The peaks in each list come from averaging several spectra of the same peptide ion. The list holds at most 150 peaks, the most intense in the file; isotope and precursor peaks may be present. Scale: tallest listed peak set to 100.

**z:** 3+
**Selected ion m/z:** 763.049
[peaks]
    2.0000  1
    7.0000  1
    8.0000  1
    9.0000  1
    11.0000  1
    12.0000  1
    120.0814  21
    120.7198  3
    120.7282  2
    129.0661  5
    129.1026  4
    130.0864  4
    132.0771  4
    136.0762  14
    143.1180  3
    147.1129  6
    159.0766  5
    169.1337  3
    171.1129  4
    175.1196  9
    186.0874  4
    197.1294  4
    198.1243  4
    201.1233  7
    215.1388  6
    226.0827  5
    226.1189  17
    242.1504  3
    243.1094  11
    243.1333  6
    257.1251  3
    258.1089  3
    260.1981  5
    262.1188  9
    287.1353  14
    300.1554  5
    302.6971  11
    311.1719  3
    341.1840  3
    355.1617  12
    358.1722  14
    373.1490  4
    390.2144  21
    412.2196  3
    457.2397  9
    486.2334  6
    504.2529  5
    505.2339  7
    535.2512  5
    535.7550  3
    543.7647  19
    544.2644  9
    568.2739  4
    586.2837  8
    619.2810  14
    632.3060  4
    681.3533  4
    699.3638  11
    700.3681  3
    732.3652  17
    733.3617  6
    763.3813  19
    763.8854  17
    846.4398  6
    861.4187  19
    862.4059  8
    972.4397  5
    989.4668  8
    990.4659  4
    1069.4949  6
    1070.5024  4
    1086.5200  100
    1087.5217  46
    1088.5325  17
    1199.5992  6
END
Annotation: [(175.1196, "y1"), (390.2144, "y3"), (505.2339, "y4"), (619.2810, "y5"), (732.3652, "y6"), (861.4187, "y7"), (989.4668, "y8"), (1086.5200, "y9"), (543.7647, "y9^2"), (1199.5992, "y10"), (159.0766, "b2"), (287.1353, "b3"), (358.1722, "b4"), (457.2397, "b5"), (586.2837, "b6"), (699.3638, "b7"), (846.4398, "b8"), (972.4397, "y8-NH3"), (486.2334, "y8-H2O^2"), (1069.4949, "y9-NH3"), (535.2512, "y9-NH3^2"), (568.2739, "b6-H2O"), (681.3533, "b7-H2O"), (143.1180, "int. AV-CO"), (171.1129, "int. AV"), (186.0874, "int. GQ"), (198.1243, "int. PQ-CO"), (215.1388, "int. EL-CO"), (226.1189, "int. PQ"), (242.1504, "int. QL"), (243.1094, "int. NQ"), (243.1333, "int. EL"), (257.1251, "int. GQA"), (258.1089, "int. QE"), (262.1188, "int. FN"), (300.1554, "int. AVE"), (355.1617, "int. PQE"), (504.2529, "int. ELFN"), (120.0814, "immonium F"), (535.7550, "y9-NH3^2 13C"), (544.2644, "y9^2 13C"), (700.3681, "b7 13C"), (733.3617, "y6 13C"), (990.4659, "y8 13C"), (1070.5024, "y9-NH3 13C"), (1087.5217, "y9 13C"), (1088.5325, "y9 13C2")]
Top candidate: TGQAVELFNQLPQELNDSQR
Match probability: 99%
Monoisotopic mass: 2286.1240 Da
Share of listed intensity explained: 79%
Bonds covered: 16 of 19

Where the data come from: Sample source (organism): Escherichia coli. Frag. method: HCD.